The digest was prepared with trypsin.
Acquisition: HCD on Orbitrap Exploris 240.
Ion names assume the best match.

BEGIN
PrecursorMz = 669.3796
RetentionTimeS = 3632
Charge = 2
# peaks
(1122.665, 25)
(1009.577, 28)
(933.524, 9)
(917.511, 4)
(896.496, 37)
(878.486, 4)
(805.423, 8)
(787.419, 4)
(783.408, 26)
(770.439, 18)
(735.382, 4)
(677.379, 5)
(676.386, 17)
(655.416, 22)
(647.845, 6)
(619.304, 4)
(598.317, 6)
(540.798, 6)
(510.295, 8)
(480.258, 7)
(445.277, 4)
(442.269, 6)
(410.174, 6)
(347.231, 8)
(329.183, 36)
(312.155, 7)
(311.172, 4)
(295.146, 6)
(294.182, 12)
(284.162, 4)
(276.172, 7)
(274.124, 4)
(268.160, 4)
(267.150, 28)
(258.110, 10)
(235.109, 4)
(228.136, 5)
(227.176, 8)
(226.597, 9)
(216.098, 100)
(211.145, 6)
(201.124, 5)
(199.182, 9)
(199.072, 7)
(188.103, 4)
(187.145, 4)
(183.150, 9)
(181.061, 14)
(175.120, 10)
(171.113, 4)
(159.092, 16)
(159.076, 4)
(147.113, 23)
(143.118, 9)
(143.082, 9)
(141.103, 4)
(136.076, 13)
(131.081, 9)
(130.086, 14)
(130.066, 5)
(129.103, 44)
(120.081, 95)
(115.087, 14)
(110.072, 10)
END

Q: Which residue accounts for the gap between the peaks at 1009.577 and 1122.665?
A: Delta = 113.088; match: leucine or isoleucine (L/I) (residue mass 113.084).

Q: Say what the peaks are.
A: 147.113 = y1, 347.231 = y3, 510.295 = y4, 783.408 = y6, 896.496 = y7, 1009.577 = y8, 1122.665 = y9, 216.098 = b2, 329.183 = b3, 442.269 = b4, 129.103 = y1-H2O, 130.086 = y1-NH3, 878.486 = y7-H2O, 199.072 = b2-NH3, 311.172 = b3-H2O, 312.155 = b3-NH3, 188.103 = a2, 199.182 = int LL-CO, 201.124 = int SL, 227.176 = int LL, 274.124 = int LC(cam), 136.076 = imm. Y

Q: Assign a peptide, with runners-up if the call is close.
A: SQLLLLC(cam)YSLK [near certain]

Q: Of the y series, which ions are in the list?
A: y1, y3, y4, y6, y7, y8 and y9.